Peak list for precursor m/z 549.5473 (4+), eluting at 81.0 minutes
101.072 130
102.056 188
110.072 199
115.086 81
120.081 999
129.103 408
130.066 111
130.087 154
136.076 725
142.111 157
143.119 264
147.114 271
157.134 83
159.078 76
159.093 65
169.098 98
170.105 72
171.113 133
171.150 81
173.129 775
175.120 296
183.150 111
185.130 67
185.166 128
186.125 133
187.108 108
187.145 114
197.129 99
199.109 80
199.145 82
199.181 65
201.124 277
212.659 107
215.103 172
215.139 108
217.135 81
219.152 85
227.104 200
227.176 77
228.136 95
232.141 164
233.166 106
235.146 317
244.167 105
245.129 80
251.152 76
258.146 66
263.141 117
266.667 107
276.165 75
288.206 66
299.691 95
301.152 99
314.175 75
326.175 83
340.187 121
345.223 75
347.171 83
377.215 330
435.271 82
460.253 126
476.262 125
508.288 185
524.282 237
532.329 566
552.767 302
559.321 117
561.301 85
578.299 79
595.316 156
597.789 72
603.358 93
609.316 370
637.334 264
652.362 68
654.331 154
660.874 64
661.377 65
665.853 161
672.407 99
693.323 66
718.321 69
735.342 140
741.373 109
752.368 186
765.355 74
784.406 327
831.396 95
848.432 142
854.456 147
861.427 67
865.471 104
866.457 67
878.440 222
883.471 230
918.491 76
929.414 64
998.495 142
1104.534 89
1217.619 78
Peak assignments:
175.12 → y1
276.17 → y2
377.22 → y3
524.28 → y4
752.37 → y6
186.13 → b2
301.15 → b3
765.36 → b7
878.44 → b8
1104.53 → b10
552.77 → b10++
1217.62 → b11
609.32 → b11++
665.85 → b12++
735.34 → y6-NH3
848.43 → y7-NH3
169.10 → b2-NH3
340.19 → internal IPE
578.30 → internal PTEHI
102.06 → imm E
110.07 → imm H
120.08 → imm F
Likeliest peptide: GKDPTEHIPEIILNNFTTR
Certainty: 0.99
PTMs: none; Calculated monoisotopic mass: 2194.1382 Da; Mass error: +9.9 ppm; Bonds covered: 12 of 18; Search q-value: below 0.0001; Protein: Ribosome production factor 1 (RPF1, Q9H9Y2); Position in protein: 236-254; Protein's organism: Homo sapiens; Precursor neutral mass: 2194.160 Da

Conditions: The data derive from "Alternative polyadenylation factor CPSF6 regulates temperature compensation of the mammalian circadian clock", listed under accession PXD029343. Sample from Homo sapiens. The protease here was trypsin. Which instrument and fragmentation? Q Exactive HF and HCD.